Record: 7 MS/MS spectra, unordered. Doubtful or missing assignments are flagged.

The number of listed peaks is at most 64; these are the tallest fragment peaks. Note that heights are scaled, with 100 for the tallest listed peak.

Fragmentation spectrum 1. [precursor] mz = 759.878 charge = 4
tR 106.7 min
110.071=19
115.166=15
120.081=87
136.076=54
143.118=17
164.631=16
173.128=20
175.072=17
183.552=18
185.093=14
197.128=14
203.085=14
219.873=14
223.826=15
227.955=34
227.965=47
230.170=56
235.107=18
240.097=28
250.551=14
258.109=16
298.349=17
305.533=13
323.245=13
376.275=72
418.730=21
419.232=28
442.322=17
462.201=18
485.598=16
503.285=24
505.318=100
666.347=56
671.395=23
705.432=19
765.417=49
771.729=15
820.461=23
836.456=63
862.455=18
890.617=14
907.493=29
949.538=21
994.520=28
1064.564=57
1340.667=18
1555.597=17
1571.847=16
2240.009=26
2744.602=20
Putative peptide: (+229.16)-LC(+57.02)YVALDFEQEMATAASSS(+27.99)SLEK(+229.16)
ID confidence: 85%
Ions assigned: 505.318 is y(2) | 120.081 is immonium F | 376.275 is y(1) | 836.456 is b(5) | 1064.564 is b(7) | 230.170 is whole tag | 666.347 is b(3) | 136.076 is immonium Y | 765.417 is b(4) | 907.493 is y(6) | 240.097 is internal EQ-H2O | 994.520 is y(7) | 503.285 is b(2) | 820.461 is y(5) | 949.538 is b(6) | 705.432 is y(4) | 1340.667 is b(9) | 175.072 is internal SS | 258.109 is internal EQ | 203.085 is internal MA

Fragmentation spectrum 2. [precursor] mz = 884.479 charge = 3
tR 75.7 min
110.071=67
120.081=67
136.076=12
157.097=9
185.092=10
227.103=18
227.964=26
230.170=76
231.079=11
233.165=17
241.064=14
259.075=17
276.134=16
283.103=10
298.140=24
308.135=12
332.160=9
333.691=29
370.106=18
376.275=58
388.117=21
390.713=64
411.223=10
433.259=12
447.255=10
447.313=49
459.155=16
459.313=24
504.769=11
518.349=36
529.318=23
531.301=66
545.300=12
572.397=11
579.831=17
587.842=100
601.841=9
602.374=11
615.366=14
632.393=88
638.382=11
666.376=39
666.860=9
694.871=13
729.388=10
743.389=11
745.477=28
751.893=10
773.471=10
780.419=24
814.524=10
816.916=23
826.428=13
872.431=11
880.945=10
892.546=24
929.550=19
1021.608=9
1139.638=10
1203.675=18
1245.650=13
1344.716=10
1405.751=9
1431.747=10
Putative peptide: (+229.16)-LGEHNID(-18.01)VLEGNEQFINAAK(+229.16)
ID confidence: 55%
Other possibilities: (+229.16)-LGEHNIDVLE(-18.01)GNEQFINAAK(+229.16) (prob. 10%)
Ions assigned for the leading candidate: 632.393 is y(4) | 230.170 is whole tag | 120.081 is immonium F | 110.071 is immonium H | 390.713 is b(5)(2+) | 376.275 is y(1) | 447.313 is y(2) | 666.376 is b(4) | 518.349 is y(3) | 333.691 is b(4)(2+) | 745.477 is y(5) | 780.419 is b(5) | 892.546 is y(6) | 529.318 is b(3) | 276.134 is internal QF | 615.366 is y(4)-NH3 | 694.871 is b(11)(2+) | 545.300 is b(8)(2+) | 638.382 is a(4) | 1431.747 is y(11)-H2O | 751.893 is b(12)(2+) | 447.255 is b(6)(2+) | 601.841 is b(9)(2+)

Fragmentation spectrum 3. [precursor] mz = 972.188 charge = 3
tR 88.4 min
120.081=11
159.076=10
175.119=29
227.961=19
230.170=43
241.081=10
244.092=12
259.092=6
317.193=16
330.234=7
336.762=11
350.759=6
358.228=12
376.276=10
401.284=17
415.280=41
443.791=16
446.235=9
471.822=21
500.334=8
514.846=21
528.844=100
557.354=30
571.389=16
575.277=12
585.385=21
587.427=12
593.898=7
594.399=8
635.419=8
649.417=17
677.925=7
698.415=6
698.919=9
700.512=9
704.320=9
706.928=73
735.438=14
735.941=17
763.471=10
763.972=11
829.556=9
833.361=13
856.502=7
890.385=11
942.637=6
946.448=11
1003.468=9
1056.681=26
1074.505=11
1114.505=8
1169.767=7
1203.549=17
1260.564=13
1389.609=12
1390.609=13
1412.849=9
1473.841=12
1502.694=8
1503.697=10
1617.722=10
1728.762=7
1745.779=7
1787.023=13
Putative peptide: (+229.16)-K(+229.16)LELNIQDLE(+57.02)EQLEEEEAAR
ID confidence: 70%
Ions assigned: 528.844 is b(5)(2+) | 706.928 is b(8)(2+) | 230.170 is whole tag | 415.280 is b(3)(2+) | 175.119 is y(1) | 1056.681 is b(5) | 471.822 is b(4)(2+) | 585.385 is b(6)(2+) | 649.417 is b(7)(2+) | 1203.549 is y(10) | 317.193 is y(3) | 1390.609 is y(11) isotope | 833.361 is y(7) | 244.092 is internal QD | 575.277 is y(5) | 1389.609 is y(11) | 587.427 is b(1) | 763.972 is b(9)(2+) isotope | 1074.505 is y(9) | 946.448 is y(8) | 1617.722 is y(13) | 763.471 is b(9)(2+) | 241.081 is internal EE-H2O | 1503.697 is y(12) isotope | 446.235 is y(4) | 698.919 is b(8)-NH3(2+) isotope | 704.320 is y(6) | 1412.849 is b(8) | 700.512 is b(2) | 829.556 is b(3) | 1502.694 is y(12) | 1169.767 is b(6) | 1745.779 is y(14) | 1728.762 is y(14)-NH3 | 856.502 is b(10)(2+) | 350.759 is b(2)(2+) | 942.637 is b(4) | 259.092 is internal EE | 698.415 is b(8)-NH3(2+)

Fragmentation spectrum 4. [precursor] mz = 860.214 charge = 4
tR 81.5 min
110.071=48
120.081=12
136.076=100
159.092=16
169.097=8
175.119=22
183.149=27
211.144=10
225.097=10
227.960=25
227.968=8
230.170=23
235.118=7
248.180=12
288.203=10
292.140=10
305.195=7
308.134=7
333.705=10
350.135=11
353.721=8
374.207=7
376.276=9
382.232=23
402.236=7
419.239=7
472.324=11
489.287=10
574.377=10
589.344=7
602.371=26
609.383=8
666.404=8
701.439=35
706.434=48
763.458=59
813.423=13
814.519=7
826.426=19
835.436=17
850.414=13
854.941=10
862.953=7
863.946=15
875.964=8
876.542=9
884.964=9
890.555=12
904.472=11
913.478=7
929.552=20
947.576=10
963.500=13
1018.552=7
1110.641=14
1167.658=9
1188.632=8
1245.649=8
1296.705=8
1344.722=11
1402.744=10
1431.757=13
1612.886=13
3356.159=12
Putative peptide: (+229.16)-TTGIVLDSGDGVSH(+57.02)TVPIYEGYALPHAILR
ID confidence: 50%
Other possibilities: (+229.16)-TTGIVLDSGDGVSHTVPIYEGYALPH(+57.02)AILR (prob. 20%)
Ions assigned for the leading candidate: 136.076 is immonium Y | 110.071 is immonium H | 706.434 is y(6) | 701.439 is b(5) | 183.149 is internal PI-CO | 602.371 is b(4) | 230.170 is whole tag | 175.119 is y(1) | 929.552 is b(7) | 863.946 is b(15)(2+) | 1110.641 is y(10) | 1612.886 is y(14) | 813.423 is b(14)(2+) | 1431.757 is b(13) | 890.555 is y(8) | 1344.722 is b(12) | 472.324 is y(4) | 350.135 is internal YEG | 904.472 is b(16)-H2O(2+) | 574.377 is a(4) | 288.203 is y(2) | 1402.744 is y(12) | 854.941 is b(15)-H2O(2+) | 489.287 is b(3) | 211.144 is internal PI | 1188.632 is b(10) | 609.383 is y(5) | 1245.649 is b(11) | 353.721 is y(6)(2+) | 814.519 is b(6) | 419.239 is internal ALPH | 235.118 is internal PH | 374.207 is internal PIY | 305.195 is y(5)(2+) | 1018.552 is b(18)(2+) | 913.478 is b(16)(2+)

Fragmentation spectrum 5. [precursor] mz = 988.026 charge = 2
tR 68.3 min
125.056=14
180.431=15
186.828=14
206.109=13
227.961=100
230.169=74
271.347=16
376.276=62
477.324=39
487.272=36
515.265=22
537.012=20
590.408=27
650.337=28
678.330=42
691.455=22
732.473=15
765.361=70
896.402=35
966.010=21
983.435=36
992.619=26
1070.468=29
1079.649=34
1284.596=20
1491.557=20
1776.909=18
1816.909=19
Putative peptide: (+229.16)-D(-18.01)STYSMSSTLTLTK(+229.16)
ID confidence: 40%
Other possibilities: (+229.16)-DST(-18.01)YSMSSTLTLTK(+229.16) (prob. 30%); (+229.16)-DS(-18.01)TYSMSSTLTLTK(+229.16) (prob. 15%)
Ions assigned for the leading candidate: 230.169 is whole tag | 765.361 is b(5) | 376.276 is y(1) | 678.330 is b(4) | 477.324 is y(2) | 983.435 is b(7) | 487.272 is a(3) | 896.402 is b(6) | 1079.649 is y(8) | 1070.468 is b(8) | 650.337 is a(4) | 590.408 is y(3) | 992.619 is y(7) | 515.265 is b(3) | 691.455 is y(4) | 1284.596 is b(10)

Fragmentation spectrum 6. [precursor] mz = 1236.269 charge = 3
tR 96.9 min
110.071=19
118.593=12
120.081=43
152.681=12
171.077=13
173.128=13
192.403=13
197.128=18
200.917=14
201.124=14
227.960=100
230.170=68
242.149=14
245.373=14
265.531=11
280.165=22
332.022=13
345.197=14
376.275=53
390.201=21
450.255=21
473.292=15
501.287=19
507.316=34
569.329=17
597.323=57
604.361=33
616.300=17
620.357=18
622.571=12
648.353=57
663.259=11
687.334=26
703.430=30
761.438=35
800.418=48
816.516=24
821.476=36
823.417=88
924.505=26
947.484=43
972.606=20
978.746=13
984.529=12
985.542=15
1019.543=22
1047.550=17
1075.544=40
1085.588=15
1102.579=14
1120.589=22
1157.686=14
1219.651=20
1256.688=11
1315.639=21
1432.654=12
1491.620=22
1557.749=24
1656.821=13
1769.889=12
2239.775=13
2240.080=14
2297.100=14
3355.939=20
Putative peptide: (+229.16)-C(+57.02)PEALFQPSFLGM(+15.99)EAC(+57.02)GIHETTYNSIMK(+229.16) isolated at M+1
ID confidence: 70%
Other possibilities: (+229.16)-C(+57.02)PEALFQP(+15.99)SFLGMEAC(+57.02)GIHETTYNSIMK(+229.16) isolated at M+1 (prob. 10%); (+229.16)-C(+57.02)PEALFQPSFLGMEAC(+57.02)GIH(+15.99)ETTYNSIMK(+229.16) isolated at M+1 (prob. 5%)
Ions assigned for the leading candidate: 230.170 is whole tag | 376.275 is y(1) | 800.418 is b(5) | 120.081 is immonium F | 947.484 is b(6) | 1075.544 is b(7) | 821.476 is y(5) | 507.316 is y(2) | 687.334 is b(4) | 390.201 is b(1) | 110.071 is immonium H | 1047.550 is a(7) | 616.300 is b(3) | 1085.588 is y(7)

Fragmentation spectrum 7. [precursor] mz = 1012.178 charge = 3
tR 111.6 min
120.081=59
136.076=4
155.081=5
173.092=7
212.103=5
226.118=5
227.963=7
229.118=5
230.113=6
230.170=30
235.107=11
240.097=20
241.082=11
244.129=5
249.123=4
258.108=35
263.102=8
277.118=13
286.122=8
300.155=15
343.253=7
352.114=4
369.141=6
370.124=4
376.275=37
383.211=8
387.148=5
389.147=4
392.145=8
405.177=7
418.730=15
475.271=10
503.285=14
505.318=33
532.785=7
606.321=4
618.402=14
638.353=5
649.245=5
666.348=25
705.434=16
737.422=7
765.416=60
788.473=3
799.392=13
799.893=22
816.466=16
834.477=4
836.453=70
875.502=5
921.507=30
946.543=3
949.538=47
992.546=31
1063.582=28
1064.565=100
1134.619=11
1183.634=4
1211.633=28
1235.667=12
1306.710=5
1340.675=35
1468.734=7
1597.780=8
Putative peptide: (+229.16)-LC(+57.02)YVALDFEQEMATAAAST(+27.99)SLEK(+229.16)
ID confidence: 85%
Ions assigned: 1064.565 is b(7) | 836.453 is b(5) | 765.416 is b(4) | 120.081 is immonium F | 949.538 is b(6) | 376.275 is y(1) | 1340.675 is b(9) | 258.108 is internal EQ | 505.318 is y(2) | 992.546 is y(7) | 921.507 is y(6) | 230.170 is whole tag | 1211.633 is b(8) | 1063.582 is y(8) | 666.348 is b(3) | 240.097 is internal EQ-H2O | 816.466 is y(5)-H2O | 705.434 is y(4) | 300.155 is internal ALD | 618.402 is y(3) | 503.285 is b(2) | 277.118 is internal FE | 1235.667 is y(10) | 235.107 is internal DF-CO | 1134.619 is y(9) | 392.145 is internal DFE | 263.102 is internal DF | 1597.780 is b(11) | 1468.734 is b(10) | 343.253 is b(1) | 737.422 is a(4) | 173.092 is internal AT | 405.177 is internal FEQ | 230.113 is internal AAS | 369.141 is internal EQE-H2O | 226.118 is internal ATA-H2O | 155.081 is internal AT-H2O | 638.353 is a(3) | 1306.710 is y(11) | 244.129 is internal ATA | 387.148 is internal EQE | 229.118 is internal LD | 212.103 is internal AAS-H2O | 389.147 is internal QEM | 1183.634 is a(8) | 834.477 is y(5) | 136.076 is immonium Y | 249.123 is internal FE-CO

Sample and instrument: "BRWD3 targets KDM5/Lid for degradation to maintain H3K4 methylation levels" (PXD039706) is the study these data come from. The sample was prepared from Drosophila melanogaster. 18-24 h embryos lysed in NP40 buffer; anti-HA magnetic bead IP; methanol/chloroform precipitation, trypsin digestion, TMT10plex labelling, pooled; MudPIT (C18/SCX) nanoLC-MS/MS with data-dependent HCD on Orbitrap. The proteins had been digested by trypsin. MS2 spectra: HCD, acquired on Orbitrap Fusion.